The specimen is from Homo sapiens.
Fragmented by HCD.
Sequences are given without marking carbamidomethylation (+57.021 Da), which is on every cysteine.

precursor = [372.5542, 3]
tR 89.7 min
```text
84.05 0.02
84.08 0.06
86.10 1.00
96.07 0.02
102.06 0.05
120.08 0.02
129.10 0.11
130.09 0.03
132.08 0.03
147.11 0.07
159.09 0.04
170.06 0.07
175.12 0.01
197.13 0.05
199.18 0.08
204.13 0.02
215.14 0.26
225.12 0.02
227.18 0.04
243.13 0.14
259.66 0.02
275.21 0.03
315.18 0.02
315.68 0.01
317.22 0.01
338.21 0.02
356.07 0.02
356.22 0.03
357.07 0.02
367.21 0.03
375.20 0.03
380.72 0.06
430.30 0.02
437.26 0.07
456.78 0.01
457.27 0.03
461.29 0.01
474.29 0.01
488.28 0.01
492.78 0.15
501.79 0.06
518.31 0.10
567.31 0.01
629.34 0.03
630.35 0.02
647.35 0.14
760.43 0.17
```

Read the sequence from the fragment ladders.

The precursor is at m/z 372.5542, its charge is 3+, and its neutral mass is 1114.641 Da.

Take water plus a proton (19.018) as the start and read the y series from the C-terminus:
y1 147.11: +128.09 = K
y2 275.21: +128.10 = K
y3 461.29: +186.08 = W
y4 518.31: +57.02 = G
y5 647.35: +129.04 = E
y6 760.43: +113.08 = L/I
The gap from the last y ion to the whole peptide (MH+) is 355.22, which corresponds to an unassigned stretch

We read the b series from the N-terminus, starting from a proton (1.007):
b2 243.13: +242.12 = a gap (could be E + L/I, or K + N, in either order)
b3 356.22: +113.09 = L/I

Together the steps give [242.12]LLEGWKK, with each open stretch written as its mass. Leu and Ile weigh the same, so both are written L.

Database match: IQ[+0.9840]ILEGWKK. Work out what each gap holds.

Gap 242.12 -> IQ[+0.9840] (242.127)
Its calculated mass is 1114.639 Da, and the precursor gives 1114.641.

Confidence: 99%
What each peak is: 147.11 (y1), 275.21 (y2), 461.29 (y3), 518.31 (y4), 259.66 (y4++), 647.35 (y5), 760.43 (y6), 380.72 (y6++), 437.26 (y7++), 501.79 (y8++), 243.13 (b2), 356.22 (b3), 129.10 (y1-H2O), 130.09 (y1-NH3), 629.34 (y5-H2O), 315.18 (y5-H2O++), 492.78 (y8-H2O++), 225.12 (b2-H2O), 338.21 (b3-H2O), 215.14 (a2), 199.18 (int(IL-CO)), 227.18 (int(IL)), 84.05 (immonium E-H2O), 84.08 (immonium K-NH3), 86.10 (immonium L/I), 102.06 (immonium E), 159.09 (immonium W)